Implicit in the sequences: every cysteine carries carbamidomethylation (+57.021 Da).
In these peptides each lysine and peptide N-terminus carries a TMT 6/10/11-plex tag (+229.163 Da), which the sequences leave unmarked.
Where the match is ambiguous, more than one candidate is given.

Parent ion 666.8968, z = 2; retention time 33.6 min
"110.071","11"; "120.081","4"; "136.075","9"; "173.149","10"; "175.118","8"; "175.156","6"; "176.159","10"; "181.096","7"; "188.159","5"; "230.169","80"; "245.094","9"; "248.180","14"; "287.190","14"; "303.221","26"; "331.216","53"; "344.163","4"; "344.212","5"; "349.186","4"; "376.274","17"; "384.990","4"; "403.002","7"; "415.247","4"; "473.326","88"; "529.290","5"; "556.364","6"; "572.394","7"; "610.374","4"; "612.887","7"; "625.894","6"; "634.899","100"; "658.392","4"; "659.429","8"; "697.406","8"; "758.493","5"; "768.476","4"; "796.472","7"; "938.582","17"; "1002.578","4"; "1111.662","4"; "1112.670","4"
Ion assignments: y1 +K = 376.274, y2 +P = 473.326, y3 +V = 572.394, y4 +S = 659.429, y5 +V = 758.493, y7 +PM(+15.99) = 1002.578, b1 +T = 331.216, y7-CH4SO = 938.582, b4-CH4SO = 610.374, b5-CH4SO = 697.406, b6-CH4SO = 796.472, a1 = 303.221, precursor-CH4SO++ = 634.899, internal-PM(+15.99)V = 344.163, tag ion = 230.169
Possible identities:
#1 TPM(+15.99)VSVPK - firm, 99%
Modified residues: oxidation on M3; Precursor error: -7.4 ppm; Share of listed intensity explained: 72%; Protein match: Oxysterol-binding protein-related protein 8 (Osbpl8, B9EJ86)

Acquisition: Sample species: Mus musculus. Experimental condition: material: CD4+ T cell blasts; extract: streptavidin affinity purification; mixed: p110δ-AviTag vs control pull-down, unstimulated vs TCR-stimulated. The protein sample was treated with trypsin for digestion. For these measurements the instrument was Q Exactive Plus and fragmentation was done by HCD.